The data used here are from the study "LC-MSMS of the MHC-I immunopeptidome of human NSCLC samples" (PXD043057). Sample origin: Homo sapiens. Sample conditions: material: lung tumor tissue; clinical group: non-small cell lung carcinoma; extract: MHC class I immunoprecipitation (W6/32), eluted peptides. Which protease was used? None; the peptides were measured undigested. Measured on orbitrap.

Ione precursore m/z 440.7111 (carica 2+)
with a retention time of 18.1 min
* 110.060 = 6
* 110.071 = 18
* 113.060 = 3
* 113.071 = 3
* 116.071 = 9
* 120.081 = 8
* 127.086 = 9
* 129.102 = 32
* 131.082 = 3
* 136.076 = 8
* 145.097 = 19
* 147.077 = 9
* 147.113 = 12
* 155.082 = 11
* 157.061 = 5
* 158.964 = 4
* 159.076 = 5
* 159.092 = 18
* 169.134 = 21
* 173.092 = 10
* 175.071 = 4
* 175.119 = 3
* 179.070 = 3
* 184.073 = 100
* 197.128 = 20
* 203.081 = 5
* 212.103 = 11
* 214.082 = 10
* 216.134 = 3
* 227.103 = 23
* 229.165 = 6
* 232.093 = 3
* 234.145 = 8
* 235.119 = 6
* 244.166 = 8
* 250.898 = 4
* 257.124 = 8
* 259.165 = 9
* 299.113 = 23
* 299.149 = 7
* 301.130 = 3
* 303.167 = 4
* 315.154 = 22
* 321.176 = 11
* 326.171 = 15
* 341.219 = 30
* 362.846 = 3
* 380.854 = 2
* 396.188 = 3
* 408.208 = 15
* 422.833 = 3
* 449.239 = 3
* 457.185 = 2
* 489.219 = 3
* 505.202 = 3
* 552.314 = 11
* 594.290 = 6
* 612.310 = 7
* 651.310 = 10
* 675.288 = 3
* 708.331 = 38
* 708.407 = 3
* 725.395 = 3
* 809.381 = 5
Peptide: ATGGWSSSK
Chance of being right: 99%
PTMs: none; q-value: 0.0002; Neutral mass: 879.408 Da
Matched peaks:
* 110.060 = 6 (?)
* 110.071 = 18 (?)
* 113.060 = 3 (?)
* 113.071 = 3 (?)
* 116.071 = 9 (?)
* 120.081 = 8 (?)
* 127.086 = 9 (?)
* 129.102 = 32 (y1-H2O)
* 131.082 = 3 (?)
* 136.076 = 8 (?)
* 145.097 = 19 (a2)
* 147.077 = 9 (?)
* 147.113 = 12 (y1)
* 155.082 = 11 (b2-H2O)
* 157.061 = 5 (?)
* 158.964 = 4 (?)
* 159.076 = 5 (?)
* 159.092 = 18 (immonium W)
* 169.134 = 21 (?)
* 173.092 = 10 (b2)
* 175.071 = 4 (?)
* 175.119 = 3 (?)
* 179.070 = 3 (?)
* 184.073 = 100 (?)
* 197.128 = 20 (?)
* 203.081 = 5 (?)
* 212.103 = 11 (b3-H2O)
* 214.082 = 10 (?)
* 216.134 = 3 (y2-H2O)
* 227.103 = 23 (?)
* 229.165 = 6 (?)
* 232.093 = 3 (?)
* 234.145 = 8 (y2)
* 235.119 = 6 (?)
* 244.166 = 8 (?)
* 250.898 = 4 (?)
* 257.124 = 8 (?)
* 259.165 = 9 (?)
* 299.113 = 23 (?)
* 299.149 = 7 (?)
* 301.130 = 3 (int. GGW)
* 303.167 = 4 (y3-H2O)
* 315.154 = 22 (?)
* 321.176 = 11 (y3)
* 326.171 = 15 (?)
* 341.219 = 30 (?)
* 362.846 = 3 (?)
* 380.854 = 2 (?)
* 396.188 = 3 (y8-H2O++)
* 408.208 = 15 (y4)
* 422.833 = 3 (?)
* 449.239 = 3 (?)
* 457.185 = 2 (?)
* 489.219 = 3 (?)
* 505.202 = 3 (?)
* 552.314 = 11 (?)
* 594.290 = 6 (y5)
* 612.310 = 7 (?)
* 651.310 = 10 (y6)
* 675.288 = 3 (?)
* 708.331 = 38 (y7)
* 708.407 = 3 (?)
* 725.395 = 3 (?)
* 809.381 = 5 (y8)